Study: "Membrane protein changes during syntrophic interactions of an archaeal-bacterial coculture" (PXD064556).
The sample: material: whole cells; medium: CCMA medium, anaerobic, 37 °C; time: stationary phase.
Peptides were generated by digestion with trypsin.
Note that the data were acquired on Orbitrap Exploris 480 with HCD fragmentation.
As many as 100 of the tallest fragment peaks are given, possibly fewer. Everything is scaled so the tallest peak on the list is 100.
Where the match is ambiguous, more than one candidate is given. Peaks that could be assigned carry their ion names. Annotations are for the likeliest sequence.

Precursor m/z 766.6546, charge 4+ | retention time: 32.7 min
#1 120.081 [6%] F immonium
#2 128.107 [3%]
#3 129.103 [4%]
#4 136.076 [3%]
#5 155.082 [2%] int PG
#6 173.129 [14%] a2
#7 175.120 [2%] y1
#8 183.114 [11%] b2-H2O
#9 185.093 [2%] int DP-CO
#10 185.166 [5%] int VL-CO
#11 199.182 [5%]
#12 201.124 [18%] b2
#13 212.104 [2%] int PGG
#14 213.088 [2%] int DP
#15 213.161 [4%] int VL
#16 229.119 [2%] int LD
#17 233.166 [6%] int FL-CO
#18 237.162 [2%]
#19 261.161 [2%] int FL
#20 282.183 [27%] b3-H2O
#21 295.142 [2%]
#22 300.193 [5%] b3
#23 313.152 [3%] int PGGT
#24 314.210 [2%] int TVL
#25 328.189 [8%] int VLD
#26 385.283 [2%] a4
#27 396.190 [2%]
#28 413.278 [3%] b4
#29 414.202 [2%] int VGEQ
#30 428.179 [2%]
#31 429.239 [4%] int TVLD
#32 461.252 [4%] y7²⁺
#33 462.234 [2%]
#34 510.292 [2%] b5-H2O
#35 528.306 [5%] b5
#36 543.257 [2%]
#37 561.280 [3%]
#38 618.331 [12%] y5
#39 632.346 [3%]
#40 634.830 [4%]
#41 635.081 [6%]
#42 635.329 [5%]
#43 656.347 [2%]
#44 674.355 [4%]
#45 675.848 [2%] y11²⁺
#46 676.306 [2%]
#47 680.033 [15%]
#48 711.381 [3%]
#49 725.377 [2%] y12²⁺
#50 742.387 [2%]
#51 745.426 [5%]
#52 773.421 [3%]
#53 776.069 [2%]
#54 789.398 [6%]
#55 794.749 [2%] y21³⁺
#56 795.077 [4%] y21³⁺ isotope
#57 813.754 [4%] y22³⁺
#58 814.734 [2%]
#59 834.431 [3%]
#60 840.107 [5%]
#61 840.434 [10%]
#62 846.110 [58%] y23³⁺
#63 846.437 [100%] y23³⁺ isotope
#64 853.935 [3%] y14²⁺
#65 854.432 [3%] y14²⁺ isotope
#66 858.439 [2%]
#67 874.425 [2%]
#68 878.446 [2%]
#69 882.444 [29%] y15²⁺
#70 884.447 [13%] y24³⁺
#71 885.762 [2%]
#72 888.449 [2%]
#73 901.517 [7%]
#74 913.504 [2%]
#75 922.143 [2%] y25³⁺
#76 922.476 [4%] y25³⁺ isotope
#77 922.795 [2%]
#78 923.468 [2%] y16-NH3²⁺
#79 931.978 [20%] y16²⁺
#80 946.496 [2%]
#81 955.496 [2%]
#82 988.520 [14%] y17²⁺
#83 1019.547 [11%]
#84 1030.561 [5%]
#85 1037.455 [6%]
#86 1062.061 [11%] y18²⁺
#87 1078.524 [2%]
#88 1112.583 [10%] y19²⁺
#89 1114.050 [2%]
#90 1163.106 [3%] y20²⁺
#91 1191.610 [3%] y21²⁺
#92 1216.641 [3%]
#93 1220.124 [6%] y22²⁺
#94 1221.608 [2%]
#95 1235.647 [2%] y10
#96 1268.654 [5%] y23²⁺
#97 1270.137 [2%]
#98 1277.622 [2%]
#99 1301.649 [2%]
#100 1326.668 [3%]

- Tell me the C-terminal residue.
  Arginine, i.e. R.

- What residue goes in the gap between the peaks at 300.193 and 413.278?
  Subtraction gives 113.085, which matches the residue mass of leucine or isoleucine (L/I) (113.084).

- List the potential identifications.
  VTVLDPGGTTFLVGEQVDKGEFRVENTR
Assignment confidence: 99%
Other candidates: -